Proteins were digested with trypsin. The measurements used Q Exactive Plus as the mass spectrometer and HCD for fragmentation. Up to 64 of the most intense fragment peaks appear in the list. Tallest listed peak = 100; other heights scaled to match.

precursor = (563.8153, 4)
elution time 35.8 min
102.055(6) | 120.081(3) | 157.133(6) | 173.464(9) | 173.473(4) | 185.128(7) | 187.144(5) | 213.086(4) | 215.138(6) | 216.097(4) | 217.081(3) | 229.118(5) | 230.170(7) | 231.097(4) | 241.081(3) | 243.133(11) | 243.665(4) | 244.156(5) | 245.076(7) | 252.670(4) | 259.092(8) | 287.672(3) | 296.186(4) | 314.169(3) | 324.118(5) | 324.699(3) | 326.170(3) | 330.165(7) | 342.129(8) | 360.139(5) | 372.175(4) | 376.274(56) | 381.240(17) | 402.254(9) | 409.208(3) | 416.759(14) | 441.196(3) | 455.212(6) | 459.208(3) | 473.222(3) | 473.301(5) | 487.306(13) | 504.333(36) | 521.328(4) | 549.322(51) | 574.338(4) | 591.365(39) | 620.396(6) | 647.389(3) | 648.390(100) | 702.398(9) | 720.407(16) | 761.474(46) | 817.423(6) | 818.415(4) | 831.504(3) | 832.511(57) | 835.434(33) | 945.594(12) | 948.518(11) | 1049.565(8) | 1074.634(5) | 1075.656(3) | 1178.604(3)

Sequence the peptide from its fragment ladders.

Precursor record: m/z 563.8153 | charge 4+ | neutral mass 2251.232 Da.

Series: y; read from: C-terminus; start: water plus a proton (19.018):
y1 376.274: +357.256 = K(+229.16)
y2 504.333: +128.059 = Q
y3 591.365: +87.032 = S
y4 720.407: +129.042 = E
y5 835.434: +115.027 = D
y6 948.518: +113.084 = L/I
y7 1049.565: +101.047 = T
y8 1178.604: +129.039 = E
Subtract the last y ion from the whole peptide (MH+): 1073.64 = residues not identified by this step

With a proton (1.007) as the starting point, the b ladder from the N-terminus reads:
b2 402.254: +401.247 = possibly A + T, after taking off the terminal +229.16
b3 549.322: +147.068 = F
b4 648.390: +99.068 = V
b5 761.474: +113.084 = L/I
b6 832.511: +71.037 = A
b7 945.594: +113.083 = L/I
b8 1074.634: +129.040 = E

Putting the steps together: <401.247>FVLALEETLDESQK[TMT6plex]. This is not a full sequence. Mass does not tell L from I, so L stands for either.

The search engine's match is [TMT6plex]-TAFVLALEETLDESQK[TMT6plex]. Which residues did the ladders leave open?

Gap 401.247 -> [TMT6plex]-TA (401.248)
Peptide mass: 2251.235 Da (calculated).

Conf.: confident
Peak assignments:
immonium E: 102.06
immonium F: 120.08
internal LA-CO: 157.13
internal LA: 185.13
internal TL-CO: 187.14
internal ET-H2O: 213.09
internal TL: 215.14
internal SQ: 216.10
internal ES: 217.08
internal LD: 229.12
cleaved tag: 230.17
internal ET: 231.10
internal EE-H2O: 241.08
internal LE: 243.13
y2-NH3++: 244.16
internal DE: 245.08
y2++: 252.67
internal EE: 259.09
y3-NH3++: 287.67
y3++: 296.19
internal ALE: 314.17
internal TLD: 330.17
internal EET-H2O: 342.13
internal EET: 360.14
internal LEE: 372.18
y1: 376.27
b2: 402.25
internal ETLD: 459.21
internal LEET: 473.22
y2-NH3: 487.31
y2: 504.33
a3: 521.33
b3: 549.32
y3-NH3: 574.34
y3: 591.37
a4: 620.40
b4: 648.39
y4-H2O: 702.40
y4: 720.41
b5: 761.47
y5-H2O: 817.42
y5-NH3: 818.42
b6: 832.51
y5: 835.43
b7: 945.59
y6: 948.52
y7: 1049.57
b8: 1074.63
y8: 1178.60